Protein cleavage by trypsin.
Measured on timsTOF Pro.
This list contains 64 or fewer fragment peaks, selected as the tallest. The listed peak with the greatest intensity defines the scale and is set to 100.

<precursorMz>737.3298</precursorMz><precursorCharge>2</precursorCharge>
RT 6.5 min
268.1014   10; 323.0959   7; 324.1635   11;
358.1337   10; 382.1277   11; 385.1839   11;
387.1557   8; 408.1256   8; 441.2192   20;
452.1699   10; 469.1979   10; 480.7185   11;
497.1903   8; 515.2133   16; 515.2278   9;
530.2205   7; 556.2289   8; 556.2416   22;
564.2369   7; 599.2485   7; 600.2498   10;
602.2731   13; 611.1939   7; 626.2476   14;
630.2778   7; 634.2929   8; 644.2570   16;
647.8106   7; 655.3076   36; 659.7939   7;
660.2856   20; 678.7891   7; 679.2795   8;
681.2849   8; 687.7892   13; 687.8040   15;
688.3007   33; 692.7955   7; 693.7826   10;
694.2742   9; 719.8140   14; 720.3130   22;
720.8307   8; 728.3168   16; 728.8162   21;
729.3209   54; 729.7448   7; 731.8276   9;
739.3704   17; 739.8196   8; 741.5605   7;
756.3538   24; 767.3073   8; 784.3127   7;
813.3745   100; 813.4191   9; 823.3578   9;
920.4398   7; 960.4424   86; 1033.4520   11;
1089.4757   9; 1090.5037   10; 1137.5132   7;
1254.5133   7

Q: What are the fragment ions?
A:
441.2192 → y3 +HER
556.2416 → y4 +D
655.3076 → y5 +V
756.3538 → y6 +T
813.3745 → y7 +G
960.4424 → y8 +F
480.7185 → y8++
1089.4757 → y9 +E
602.2731 → y10++ +N
687.8040 → y12++ +GN
385.1839 → b4
1033.4520 → b10
678.7891 → y12-H2O++
679.2795 → y12-NH3++
497.1903 → b5-NH3
644.2570 → b6-NH3
728.3168 → parent-H2O++
728.8162 → parent-NH3++
358.1337 → internal NNE

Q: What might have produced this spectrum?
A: VGNNEFGTVDHER
How sure: 0.99

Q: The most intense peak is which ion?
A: Peak m/z 813.3745 -> y7: the last 7 residues (GTVDHER), charge 1+.